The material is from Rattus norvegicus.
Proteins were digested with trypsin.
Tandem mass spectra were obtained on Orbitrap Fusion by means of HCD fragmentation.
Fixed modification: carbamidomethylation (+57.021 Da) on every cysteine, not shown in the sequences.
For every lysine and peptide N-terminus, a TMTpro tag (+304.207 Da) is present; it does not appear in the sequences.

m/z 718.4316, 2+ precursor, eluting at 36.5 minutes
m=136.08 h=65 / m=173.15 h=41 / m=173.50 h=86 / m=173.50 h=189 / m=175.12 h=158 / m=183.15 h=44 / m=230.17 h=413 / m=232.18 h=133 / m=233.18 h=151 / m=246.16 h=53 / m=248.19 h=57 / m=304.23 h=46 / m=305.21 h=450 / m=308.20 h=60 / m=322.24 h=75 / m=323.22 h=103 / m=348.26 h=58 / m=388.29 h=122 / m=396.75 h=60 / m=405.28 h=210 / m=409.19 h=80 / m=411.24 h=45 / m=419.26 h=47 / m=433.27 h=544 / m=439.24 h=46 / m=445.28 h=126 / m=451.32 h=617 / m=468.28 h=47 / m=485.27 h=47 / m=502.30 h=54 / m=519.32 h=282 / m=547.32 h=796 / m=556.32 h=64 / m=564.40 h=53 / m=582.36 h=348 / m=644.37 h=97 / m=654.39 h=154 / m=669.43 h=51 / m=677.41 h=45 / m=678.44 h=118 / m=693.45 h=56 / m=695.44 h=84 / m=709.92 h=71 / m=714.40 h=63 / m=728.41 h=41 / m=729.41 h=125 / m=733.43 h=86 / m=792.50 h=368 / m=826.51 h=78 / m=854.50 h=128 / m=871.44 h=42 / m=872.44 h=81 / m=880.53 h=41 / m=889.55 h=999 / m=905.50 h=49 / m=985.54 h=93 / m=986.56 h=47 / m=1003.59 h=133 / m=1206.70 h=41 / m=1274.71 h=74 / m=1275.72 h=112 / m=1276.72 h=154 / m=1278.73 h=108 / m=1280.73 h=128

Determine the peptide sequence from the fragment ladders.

For precursor m/z 718.4316 and charge 2+: neutral mass 1434.849 Da.

y series (read from the C-terminus; start 19.018, water plus a proton):
y1 451.32: +432.30 = K(+304.21)
y2 582.36: +131.04 = M
y3 695.44: +113.08 = L/I
y4 792.50: +97.06 = P
y5 889.55: +97.05 = P
y6 1003.59: +114.04 = N
From the final y ion to the full peptide (MH+): 432.27 = Q with the terminal +304.21

b ladder from the N-terminus, baseline proton = 1.007:
b1 433.27: +432.26 = Q with the terminal +304.21
b2 547.32: +114.05 = N
b3 644.37: +97.05 = P
b5 854.50: +210.13 = a gap that may be L/I + P (this step gives no order)
b6 985.54: +131.04 = M
Remaining mass between the last b ion and MH+ - H2O: 432.31 = K(+304.21)

With a calculated mass of 1434.851 Da, QNPPIMK is the matched peptide. Note that the steps do not separate L from I.

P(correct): 99%
Annotated peaks: y1 451.32, y2 582.36, y3 695.44, y4 792.50, y4 2+ 396.75, y5 889.55, y5 2+ 445.28, y6 1003.59, y6 2+ 502.30, b1 433.27, b2 547.32, b3 644.37, b5 854.50, b6 985.54, y6-NH3 986.56, a1 405.28, a2 519.32, a5 826.51, precursor-NH3 2+ 709.92, internal-PPI 308.20, internal-PPIM 439.24, intact tag 305.21